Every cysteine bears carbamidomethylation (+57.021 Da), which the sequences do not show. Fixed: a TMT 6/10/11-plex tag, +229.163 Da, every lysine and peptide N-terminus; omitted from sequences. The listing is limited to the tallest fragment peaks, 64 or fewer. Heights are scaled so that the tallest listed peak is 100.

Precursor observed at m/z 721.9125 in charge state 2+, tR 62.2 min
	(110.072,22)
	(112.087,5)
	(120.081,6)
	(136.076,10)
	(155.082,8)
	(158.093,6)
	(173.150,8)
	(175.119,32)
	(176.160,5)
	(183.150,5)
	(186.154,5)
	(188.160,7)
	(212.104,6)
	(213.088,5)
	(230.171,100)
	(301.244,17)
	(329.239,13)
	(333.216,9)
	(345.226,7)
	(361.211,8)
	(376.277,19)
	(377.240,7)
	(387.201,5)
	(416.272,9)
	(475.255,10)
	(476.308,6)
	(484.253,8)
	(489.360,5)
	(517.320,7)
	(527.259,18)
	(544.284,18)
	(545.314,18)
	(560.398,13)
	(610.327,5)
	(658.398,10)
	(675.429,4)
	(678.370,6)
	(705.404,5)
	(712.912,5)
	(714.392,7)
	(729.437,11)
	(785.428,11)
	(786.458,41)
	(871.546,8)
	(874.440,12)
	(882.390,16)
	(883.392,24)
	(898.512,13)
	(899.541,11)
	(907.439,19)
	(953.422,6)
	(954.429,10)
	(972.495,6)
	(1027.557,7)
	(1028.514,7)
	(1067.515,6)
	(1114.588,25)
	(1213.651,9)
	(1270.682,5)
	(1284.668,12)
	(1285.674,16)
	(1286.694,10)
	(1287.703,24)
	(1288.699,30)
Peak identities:
112.087,immonium R-NH3
158.093,y(1)-NH3
175.119,y(1)
212.104,int(PGG)
230.171,tag ion
301.244,a(1)
329.239,b(1)
416.272,b(2)
517.320,a(3)
527.259,y(6)-NH3
544.284,y(6)
545.314,b(3)
658.398,b(4)
712.912,prec-H2O++
714.392,y(8)
729.437,b(5)
785.428,y(9)
786.458,b(6)
871.546,a(7)
898.512,y(10)
899.541,b(7)
1027.557,y(11)
1114.588,y(12)
Top hit: VSELAGIPGGSAR [0.99]
Modifications: only the fixed ones
Elemental formula: C59[13C]4H108N17[15N]O20
Calculated monoisotopic mass: 1441.8092 Da
Explained intensity: 49%
Backbone bonds with an ion: 8 of 12
Source protein: BRCT-domain protein MUS101 (mus101, Q9GTU6)
Protein positions: 861-873
Organism: Drosophila melanogaster
Neutral mass: 1441.810 Da
Residues whose order the peaks leave open: P8-A12

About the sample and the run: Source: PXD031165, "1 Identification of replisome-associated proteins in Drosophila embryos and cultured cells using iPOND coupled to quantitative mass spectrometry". Sampled organism(s): Drosophila melanogaster. Recorded for this sample: extract: iPOND streptavidin pull-down of EdU-labelled nascent chromatin; multiplexed conditions: EdU pulse and thymidine chase replicates. Proteolysis was carried out with trypsin. Note that fragmentation was by HCD.